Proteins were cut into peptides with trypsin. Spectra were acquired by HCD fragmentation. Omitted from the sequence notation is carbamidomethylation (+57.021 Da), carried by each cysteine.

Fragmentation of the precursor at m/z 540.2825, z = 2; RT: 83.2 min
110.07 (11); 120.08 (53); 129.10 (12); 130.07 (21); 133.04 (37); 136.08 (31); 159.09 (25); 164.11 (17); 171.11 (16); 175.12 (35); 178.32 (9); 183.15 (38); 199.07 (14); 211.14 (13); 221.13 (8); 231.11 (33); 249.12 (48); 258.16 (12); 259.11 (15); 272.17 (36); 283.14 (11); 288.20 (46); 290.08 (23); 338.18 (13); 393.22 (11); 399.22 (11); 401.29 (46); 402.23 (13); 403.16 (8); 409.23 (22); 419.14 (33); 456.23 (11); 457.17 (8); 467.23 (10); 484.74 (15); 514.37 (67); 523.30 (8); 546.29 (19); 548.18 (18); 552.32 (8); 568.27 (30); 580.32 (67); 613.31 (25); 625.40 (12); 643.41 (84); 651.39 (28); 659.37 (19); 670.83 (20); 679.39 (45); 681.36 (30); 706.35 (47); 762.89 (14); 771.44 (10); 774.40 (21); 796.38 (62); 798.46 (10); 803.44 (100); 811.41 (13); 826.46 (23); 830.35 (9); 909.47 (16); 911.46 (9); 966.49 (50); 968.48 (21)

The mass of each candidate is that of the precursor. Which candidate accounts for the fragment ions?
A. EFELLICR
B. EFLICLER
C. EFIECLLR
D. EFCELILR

D = EFCELILR.

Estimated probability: 0.99
Labelled peaks: immonium F at 120.08, immonium C(cam) at 133.04, y1 at 175.12, a2 at 249.12, b2-H2O at 259.11, y2 at 288.20, y6-H2O++ at 393.22, y3 at 401.29, y6++ at 402.23, int CEL at 403.16, b3-H2O at 419.14, y4 at 514.37, b4-H2O at 548.18, y5-H2O at 625.40, y5 at 643.41, y6 at 803.44